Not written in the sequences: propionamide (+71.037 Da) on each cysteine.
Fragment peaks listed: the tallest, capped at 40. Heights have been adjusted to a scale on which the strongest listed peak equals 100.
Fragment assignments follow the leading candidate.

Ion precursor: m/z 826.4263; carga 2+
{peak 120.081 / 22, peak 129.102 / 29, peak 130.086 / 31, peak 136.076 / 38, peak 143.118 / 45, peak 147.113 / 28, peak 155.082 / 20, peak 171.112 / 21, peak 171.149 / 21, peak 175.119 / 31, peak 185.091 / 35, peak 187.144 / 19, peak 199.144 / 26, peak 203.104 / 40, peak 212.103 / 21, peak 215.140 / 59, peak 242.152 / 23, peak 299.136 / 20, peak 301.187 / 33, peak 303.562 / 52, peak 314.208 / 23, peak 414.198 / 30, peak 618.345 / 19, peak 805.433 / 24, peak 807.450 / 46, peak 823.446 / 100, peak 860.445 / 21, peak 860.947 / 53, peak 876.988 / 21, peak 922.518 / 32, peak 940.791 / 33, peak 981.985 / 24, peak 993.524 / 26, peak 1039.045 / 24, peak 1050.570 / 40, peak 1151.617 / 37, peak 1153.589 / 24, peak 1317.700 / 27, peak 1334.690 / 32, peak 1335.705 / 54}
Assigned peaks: F immonium = 120.08, y_1+ = 175.12, b_2-H2O+ = 185.09, b_2+ = 203.10, b_3-H2O+ = 299.14, b_4+ = 414.20, y_6+ = 823.45, y_7+ = 922.52, y_9+ = 1050.57, y_10+ = 1151.62, y_12-H2O+ = 1317.70, y_12+ = 1335.71
Putative peptide: TTNPSTGAVP[Oxidation]FQFLR
P(correct): 70%
Observed mass: 1650.838 Da

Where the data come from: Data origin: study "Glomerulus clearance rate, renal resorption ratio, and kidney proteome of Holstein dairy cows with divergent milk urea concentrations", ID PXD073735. Sample species: Bos taurus. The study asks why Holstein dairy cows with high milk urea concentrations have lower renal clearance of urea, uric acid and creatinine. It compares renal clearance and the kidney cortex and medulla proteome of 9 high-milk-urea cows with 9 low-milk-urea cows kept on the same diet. The sample: strain: German Holstein; material: kidney cortex and medulla; medium: total mixed ration, 15% crude protein. Digestion of the proteins employed trypsin. Source instrument: Q Exactive HF.